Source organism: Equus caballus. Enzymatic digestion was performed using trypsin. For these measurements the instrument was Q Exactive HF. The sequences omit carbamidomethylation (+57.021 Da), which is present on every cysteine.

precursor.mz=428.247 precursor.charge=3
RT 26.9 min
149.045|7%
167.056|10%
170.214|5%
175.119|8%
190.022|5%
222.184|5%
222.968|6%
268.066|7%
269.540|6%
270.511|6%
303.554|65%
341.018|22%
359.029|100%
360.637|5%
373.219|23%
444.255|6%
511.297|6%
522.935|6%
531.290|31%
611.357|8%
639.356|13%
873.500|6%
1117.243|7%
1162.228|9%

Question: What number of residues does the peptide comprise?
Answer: 12 residues in total.

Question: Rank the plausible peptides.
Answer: VSRPAQLSAPTR (0.99)

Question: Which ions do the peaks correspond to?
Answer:
* 175.119 = y1+
* 373.219 = y3+
* 444.255 = y4+
* 511.297 = b5+
* 531.290 = y5+
* 611.357 = a6+
* 639.356 = b6+

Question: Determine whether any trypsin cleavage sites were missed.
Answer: No.